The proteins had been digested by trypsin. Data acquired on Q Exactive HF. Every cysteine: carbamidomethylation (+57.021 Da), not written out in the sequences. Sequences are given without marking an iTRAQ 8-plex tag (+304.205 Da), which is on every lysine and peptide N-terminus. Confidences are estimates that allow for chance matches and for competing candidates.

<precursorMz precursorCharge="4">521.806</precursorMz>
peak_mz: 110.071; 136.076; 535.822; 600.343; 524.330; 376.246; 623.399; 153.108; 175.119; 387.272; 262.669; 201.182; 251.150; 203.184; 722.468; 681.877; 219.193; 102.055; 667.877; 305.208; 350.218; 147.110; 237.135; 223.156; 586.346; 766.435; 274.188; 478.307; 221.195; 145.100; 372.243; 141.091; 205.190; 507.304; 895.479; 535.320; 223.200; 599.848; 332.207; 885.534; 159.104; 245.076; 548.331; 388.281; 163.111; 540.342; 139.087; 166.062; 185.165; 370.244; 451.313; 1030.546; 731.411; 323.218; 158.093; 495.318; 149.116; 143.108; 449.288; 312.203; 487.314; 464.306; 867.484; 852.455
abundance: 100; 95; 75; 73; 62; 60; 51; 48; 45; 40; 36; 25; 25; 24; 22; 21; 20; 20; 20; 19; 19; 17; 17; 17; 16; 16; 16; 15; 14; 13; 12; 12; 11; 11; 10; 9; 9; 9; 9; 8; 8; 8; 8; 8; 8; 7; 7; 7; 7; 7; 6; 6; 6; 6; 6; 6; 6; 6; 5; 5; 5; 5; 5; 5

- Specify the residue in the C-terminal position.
  It is arginine (R).

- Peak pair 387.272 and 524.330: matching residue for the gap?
  Spacing 137.058 -> histidine (H), residue mass 137.059.

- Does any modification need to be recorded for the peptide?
  No, none to report.

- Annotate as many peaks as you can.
  175.119 is y1 +R | 274.188 is y2 +V | 387.272 is y3 +L | 524.330 is y4 +H | 262.669 is y4++ | 623.399 is y5 +V | 312.203 is y5++ | 722.468 is y6 +V | 885.534 is y7 +Y | 376.246 is b1 +A | 478.307 is b3++ +FK | 535.822 is b4++ +D | 600.343 is b5++ +E | 681.877 is b6++ +Y | 731.411 is b7++ +V | 158.093 is y1-NH3 | 370.244 is y3-NH3 | 507.304 is y4-NH3 | 495.318 is a2 | 223.156 is internal HL-CO | 237.135 is internal VH | 245.076 is internal DE | 251.150 is internal HL | 350.218 is internal VHL | 449.288 is internal VVHL | 548.331 is internal KD | 102.055 is immonium E | 110.071 is immonium H | 136.076 is immonium Y

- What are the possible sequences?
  {"AFKDEYVVHLVR": "confident"}

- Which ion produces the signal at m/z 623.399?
  That peak, m/z 623.399, is y5: the last 5 residues (VHLVR), charge 1+.

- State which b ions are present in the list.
  b1, b3, b4, b5, b6 and b7.

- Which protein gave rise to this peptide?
  Large ribosomal subunit protein mL39 (A0A8C2NS24), residues 157 to 168; it is shared, with other genes numbering 1.

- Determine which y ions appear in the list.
  y1, y2, y3, y4, y5, y6 and y7.